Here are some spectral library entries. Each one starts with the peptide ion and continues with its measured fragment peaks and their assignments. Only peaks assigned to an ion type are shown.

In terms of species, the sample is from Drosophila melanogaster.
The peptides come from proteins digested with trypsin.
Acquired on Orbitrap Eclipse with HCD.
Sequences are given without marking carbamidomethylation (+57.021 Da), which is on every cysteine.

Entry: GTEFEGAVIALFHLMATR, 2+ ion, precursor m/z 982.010
159.076:5 = b_2
175.119:12 = y_1
270.109:17 = b_3-H2O
288.120:10 = b_3
357.179:9 = internal EGAV
478.243:9 = y_4
591.329:11 = y_5
674.282:11 = b_7-H2O
692.290:8 = b_7
700.393:7 = y_13(2+)
728.388:23 = y_6
875.453:38 = y_7
988.539:30 = y_8
1059.574:80 = y_9
1172.659:100 = y_10
1271.728:45 = y_11
1342.760:10 = y_12
1399.784:60 = y_13
1528.829:22 = y_14
1675.882:9 = y_15
P(correct): 0.99

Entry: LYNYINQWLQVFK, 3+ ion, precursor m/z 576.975
147.113:26 = y_1
159.092:68 = Imm-W
200.139:21 = internal IN-CO
228.134:35 = internal IN
242.150:25 = internal LQ
243.109:12 = internal NQ
249.160:61 = a_2
250.119:33 = internal YN-CO
277.155:28 = b_2
278.114:33 = internal YN
294.182:47 = y_2
341.218:11 = internal LQV
391.198:68 = b_3
393.250:26 = y_3
402.226:7 = y_6-NH3(2+)
428.229:16 = internal QWL
441.176:14 = internal YNY
503.297:12 = y_4-H2O
504.282:27 = y_4-NH3
521.308:40 = y_4
526.266:31 = a_4
554.261:35 = b_4
634.392:100 = y_5
667.345:13 = b_5
820.470:59 = y_6
892.418:7 = b_7-NH3
909.444:11 = b_7
931.505:14 = y_7-NH3
948.529:12 = y_7
1045.544:10 = y_8-NH3
1062.571:19 = y_8
P(correct): 0.99

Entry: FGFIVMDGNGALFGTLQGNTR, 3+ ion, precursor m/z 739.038
175.119:21 = y_1
205.097:13 = b_2
242.149:12 = internal GAL
318.180:11 = internal GFI
352.166:36 = b_3
437.255:12 = a_4
447.231:59 = y_4
465.249:11 = b_4
558.266:13 = y_5-NH3
575.289:73 = y_5
688.373:33 = y_6
789.420:25 = y_7
828.432:21 = y_8-H2O
846.441:100 = y_8
975.499:32 = y_9-H2O
993.510:64 = y_9
1088.582:11 = y_10-H2O
1106.594:24 = y_10
1109.507:16 = b_11
P(correct): 0.99

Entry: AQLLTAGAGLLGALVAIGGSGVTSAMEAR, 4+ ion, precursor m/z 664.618
175.118:10 = y_1
200.103:36 = b_2
228.135:12 = internal IGG
242.149:26 = internal AGL
246.156:12 = y_2
284.198:10 = internal GLL
313.187:42 = b_3
355.234:9 = internal QLL
358.171:9 = y_3-NH3
375.201:32 = y_3
426.271:15 = b_4
506.240:38 = y_4
577.277:32 = y_5
655.379:10 = b_7
726.417:8 = b_8
765.355:100 = y_7
765.424:11 = b_9-H2O
783.436:28 = b_9
878.508:16 = b_10-H2O
896.515:14 = b_10
921.447:29 = y_9
1065.499:13 = y_11
1122.521:72 = y_12
1137.659:12 = b_13
1138.656:13 = b_13 13C
1235.610:10 = y_13
1236.609:10 = y_13 13C
1306.639:14 = y_14
P(correct): 0.99